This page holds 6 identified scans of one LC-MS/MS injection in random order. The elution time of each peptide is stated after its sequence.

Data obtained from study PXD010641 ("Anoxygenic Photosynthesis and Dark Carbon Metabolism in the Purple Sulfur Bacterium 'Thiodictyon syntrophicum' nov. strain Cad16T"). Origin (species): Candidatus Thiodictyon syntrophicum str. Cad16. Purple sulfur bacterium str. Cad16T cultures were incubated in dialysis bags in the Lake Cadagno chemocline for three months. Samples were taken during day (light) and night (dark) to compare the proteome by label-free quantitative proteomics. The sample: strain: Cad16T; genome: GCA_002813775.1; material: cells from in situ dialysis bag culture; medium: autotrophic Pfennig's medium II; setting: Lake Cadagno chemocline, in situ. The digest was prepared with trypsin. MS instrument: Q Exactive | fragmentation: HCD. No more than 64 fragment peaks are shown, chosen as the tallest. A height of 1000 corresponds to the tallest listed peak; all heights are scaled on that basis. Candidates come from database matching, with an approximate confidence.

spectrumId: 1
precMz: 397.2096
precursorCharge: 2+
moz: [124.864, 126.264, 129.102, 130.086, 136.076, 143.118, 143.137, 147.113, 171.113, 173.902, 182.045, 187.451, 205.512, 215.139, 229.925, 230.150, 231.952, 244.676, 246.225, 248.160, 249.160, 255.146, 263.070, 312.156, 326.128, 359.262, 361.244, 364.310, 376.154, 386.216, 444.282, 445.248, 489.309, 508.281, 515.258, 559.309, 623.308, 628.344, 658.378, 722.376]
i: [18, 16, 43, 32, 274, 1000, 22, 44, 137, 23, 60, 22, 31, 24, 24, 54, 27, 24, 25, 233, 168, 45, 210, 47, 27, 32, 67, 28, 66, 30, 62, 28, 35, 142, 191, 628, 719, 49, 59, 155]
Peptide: AVDM[Oxidation]LTK [high, 99%]
Interpreted peaks: 129.102: y1-H2O, 130.086: y1-NH3, 143.118: a2, 147.113: y1, 171.113: b2, 215.139: internal LT, 230.150: y2-H2O, 248.160: y2, 263.070: internal DM[Oxidation], 312.156: y5++, 361.244: y3, 376.154: internal DM[Oxidation]L, 444.282: y4-CH4SO, 508.281: y4, 559.309: y5-CH4SO, 623.308: y5, 658.378: y6-CH4SO, 722.376: y6
RT: 14.4 min

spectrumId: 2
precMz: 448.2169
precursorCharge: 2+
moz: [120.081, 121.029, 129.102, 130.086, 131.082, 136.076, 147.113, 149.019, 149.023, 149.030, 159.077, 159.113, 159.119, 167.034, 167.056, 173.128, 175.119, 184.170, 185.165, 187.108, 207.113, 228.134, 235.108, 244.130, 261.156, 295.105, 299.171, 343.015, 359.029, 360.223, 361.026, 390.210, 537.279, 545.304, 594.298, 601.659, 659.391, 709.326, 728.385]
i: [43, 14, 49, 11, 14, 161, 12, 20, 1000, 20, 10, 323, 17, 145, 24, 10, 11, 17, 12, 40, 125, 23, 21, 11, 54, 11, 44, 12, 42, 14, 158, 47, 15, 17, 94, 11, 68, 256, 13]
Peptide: SVDGFGTGR [high, 99%]
Interpreted peaks: 120.081: immonium F, 159.113: a2, 175.119: y1, 187.108: b2, 390.210: y4, 537.279: y5, 594.298: y6, 709.326: y7
RT: 22.5 min

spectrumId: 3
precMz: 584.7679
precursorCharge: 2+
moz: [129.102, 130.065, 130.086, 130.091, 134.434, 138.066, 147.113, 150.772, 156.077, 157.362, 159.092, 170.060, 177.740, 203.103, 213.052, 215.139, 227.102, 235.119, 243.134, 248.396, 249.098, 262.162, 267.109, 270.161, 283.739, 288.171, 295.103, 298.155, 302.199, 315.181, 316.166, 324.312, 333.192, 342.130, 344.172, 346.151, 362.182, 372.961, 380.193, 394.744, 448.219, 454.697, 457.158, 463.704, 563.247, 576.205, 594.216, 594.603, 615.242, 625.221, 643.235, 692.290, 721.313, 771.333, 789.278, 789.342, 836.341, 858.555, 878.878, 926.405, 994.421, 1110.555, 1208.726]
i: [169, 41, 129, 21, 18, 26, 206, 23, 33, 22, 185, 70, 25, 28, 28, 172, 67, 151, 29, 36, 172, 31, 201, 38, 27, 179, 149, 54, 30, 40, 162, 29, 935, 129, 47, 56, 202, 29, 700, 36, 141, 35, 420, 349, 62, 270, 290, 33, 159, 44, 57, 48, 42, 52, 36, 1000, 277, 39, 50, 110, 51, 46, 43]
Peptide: IEHPEDDWK [high, 99%]
Interpreted peaks: 129.102: y1-H2O, 130.086: y1-NH3, 147.113: y1, 159.092: immonium W, 215.139: a2, 227.102: internal PE, 235.119: internal HP, 243.134: b2, 249.098: internal EH-H2O, 267.109: internal EH, 315.181: y2-H2O, 316.166: y2-NH3, 333.192: y2, 342.130: internal PED, 362.182: b3-H2O, 380.193: b3, 448.219: y3, 454.697: y7-H2O++, 457.158: internal PEDD, 463.704: y7++, 563.247: y4, 643.235: internal PEDDW, 692.290: y5, 721.313: b6, 771.333: y6-H2O, 789.342: y6, 836.341: b7, 926.405: y7
RT: 23.3 min

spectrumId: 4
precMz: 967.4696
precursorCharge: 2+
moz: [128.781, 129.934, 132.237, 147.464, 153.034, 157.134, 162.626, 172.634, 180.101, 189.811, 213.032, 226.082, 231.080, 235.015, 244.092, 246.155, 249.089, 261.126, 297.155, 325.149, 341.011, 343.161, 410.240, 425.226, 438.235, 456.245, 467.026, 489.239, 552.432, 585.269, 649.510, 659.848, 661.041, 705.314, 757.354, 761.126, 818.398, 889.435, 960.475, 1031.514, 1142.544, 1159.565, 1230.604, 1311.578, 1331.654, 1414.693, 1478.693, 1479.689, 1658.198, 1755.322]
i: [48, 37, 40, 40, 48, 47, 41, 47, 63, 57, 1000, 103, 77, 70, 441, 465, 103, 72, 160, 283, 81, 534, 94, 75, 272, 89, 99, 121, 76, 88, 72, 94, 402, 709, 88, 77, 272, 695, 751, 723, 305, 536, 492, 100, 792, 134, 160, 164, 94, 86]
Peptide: ENVLM[Oxidation]TAQAAALSEQDAR [high, 99%]
Interpreted peaks: 226.082: b2-H2O, 231.080: internal M[Oxidation]T-H2O, 244.092: b2, 246.155: y2, 249.089: internal M[Oxidation]T, 261.126: internal LM[Oxidation], 325.149: b3-H2O, 343.161: b3, 438.235: b4-H2O, 456.245: b4, 489.239: y4, 585.269: b5-H2O, 705.314: y6, 757.354: b7-H2O, 818.398: y7, 889.435: y8, 960.475: y9, 1031.514: y10, 1142.544: y11-NH3, 1159.565: y11, 1230.604: y12, 1331.654: y13, 1414.693: y14-CH4SO, 1478.693: y14, 1479.689: y14 13C
RT: 63.2 min

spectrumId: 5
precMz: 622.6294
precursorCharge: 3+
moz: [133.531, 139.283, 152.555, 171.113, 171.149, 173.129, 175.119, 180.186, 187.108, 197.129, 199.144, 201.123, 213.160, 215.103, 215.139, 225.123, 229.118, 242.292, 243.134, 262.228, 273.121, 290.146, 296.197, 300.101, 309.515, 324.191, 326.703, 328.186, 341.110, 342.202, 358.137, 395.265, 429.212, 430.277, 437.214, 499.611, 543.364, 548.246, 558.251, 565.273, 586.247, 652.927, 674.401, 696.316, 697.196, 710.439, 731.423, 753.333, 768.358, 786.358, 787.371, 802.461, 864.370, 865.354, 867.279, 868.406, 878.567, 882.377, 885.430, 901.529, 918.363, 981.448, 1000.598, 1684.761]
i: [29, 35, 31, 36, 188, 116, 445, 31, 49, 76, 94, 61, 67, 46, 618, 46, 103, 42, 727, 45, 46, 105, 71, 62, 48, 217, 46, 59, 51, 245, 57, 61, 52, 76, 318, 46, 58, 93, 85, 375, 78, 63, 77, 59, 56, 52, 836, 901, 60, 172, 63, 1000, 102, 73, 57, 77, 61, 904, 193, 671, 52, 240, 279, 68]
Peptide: SLNNELDVVEGMQFDR [high, 99%]
Interpreted peaks: 173.129: a2, 175.119: y1, 201.123: b2, 273.121: y2-NH3, 290.146: y2, 328.186: internal LDV, 358.137: internal NNE, 429.212: b4, 437.214: y3, 548.246: y4-NH3, 558.251: b5, 565.273: y4, 696.316: y5, 753.333: y6, 768.358: b7-H2O, 786.358: b7, 864.370: y7-H2O, 865.354: y7-NH3, 868.406: b8-NH3, 882.377: y7, 885.430: b8, 981.448: y8
Probable co-eluting peptide: ELVVAGMLIAAR, 2+, precursor 621.87. Ions: 243.134: b2, 342.202: b3, 430.277: y4, 543.364: y5, 674.401: y6, 731.423: y7, 802.461: y8, 901.529: y9, 1000.598: y10
RT: 81.1 min

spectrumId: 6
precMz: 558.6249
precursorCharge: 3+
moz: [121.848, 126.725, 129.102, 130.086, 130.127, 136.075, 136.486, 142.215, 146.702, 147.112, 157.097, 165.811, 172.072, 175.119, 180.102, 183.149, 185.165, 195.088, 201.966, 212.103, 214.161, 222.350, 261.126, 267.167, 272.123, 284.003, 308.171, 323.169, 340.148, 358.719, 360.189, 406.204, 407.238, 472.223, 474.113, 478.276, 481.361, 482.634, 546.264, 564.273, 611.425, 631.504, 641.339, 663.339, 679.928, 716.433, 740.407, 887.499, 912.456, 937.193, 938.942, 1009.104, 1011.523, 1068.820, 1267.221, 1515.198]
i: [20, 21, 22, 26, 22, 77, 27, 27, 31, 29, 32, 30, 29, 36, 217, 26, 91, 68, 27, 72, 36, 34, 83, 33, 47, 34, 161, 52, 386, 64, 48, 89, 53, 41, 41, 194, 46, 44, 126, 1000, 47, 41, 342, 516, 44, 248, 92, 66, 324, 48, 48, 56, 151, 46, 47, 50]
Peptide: GHLVAYVGDVVGTGSSR [high, 99%]
Interpreted peaks: 129.102: internal VG-CO, 136.075: immonium Y, 157.097: internal VG, 175.119: y1, 195.088: b2, 272.123: internal VGD, 308.171: b3, 323.169: y7-H2O++, 406.204: y4, 407.238: b4, 478.276: b5, 546.264: y6-H2O, 564.273: y6, 641.339: b6, 663.339: y7, 740.407: b7, 912.456: b9, 1011.523: b10
RT: 49.4 min